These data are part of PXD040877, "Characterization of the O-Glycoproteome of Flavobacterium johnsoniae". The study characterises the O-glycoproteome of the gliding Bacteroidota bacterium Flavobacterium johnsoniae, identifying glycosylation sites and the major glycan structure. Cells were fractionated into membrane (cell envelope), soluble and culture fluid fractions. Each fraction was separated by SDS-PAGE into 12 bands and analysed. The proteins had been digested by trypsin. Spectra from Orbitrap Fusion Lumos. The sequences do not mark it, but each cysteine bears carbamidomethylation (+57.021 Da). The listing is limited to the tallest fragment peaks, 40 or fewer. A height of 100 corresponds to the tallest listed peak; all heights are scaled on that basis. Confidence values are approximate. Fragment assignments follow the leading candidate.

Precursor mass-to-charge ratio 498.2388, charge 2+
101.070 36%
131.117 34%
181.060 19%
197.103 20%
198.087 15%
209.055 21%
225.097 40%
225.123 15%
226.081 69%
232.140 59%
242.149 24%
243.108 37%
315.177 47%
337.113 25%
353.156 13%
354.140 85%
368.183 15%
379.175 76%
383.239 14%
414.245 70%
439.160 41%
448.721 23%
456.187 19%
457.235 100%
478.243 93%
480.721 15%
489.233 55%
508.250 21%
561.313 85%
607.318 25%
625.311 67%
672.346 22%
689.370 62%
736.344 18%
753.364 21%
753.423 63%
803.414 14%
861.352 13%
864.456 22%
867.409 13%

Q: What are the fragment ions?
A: 232.140 y(2)+ | 379.175 y(3)+ | 478.243 y(4)+ | 625.311 y(5)+ | 753.364 y(6)+ | 867.409 y(7)+ | 243.108 b(2)+ | 315.177 y(3)-CH4SO+ | 414.245 y(4)-CH4SO+ | 561.313 y(5)-CH4SO+ | 689.370 y(6)-CH4SO+ | 736.344 y(6)-NH3+ | 803.414 y(7)-CH4SO+ | 225.097 b(2)-H2O+ | 226.081 b(2)-NH3+ | 353.156 b(3)-H2O+ | 354.140 b(3)-NH3+ | 101.070 a(1)+ | 489.233 parent-H2O++

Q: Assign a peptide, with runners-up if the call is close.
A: QNQFVM(ox)GR (prob. 99%)

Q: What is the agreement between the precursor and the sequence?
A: theoretical_mz=498.2400; error=-2.4 ppm.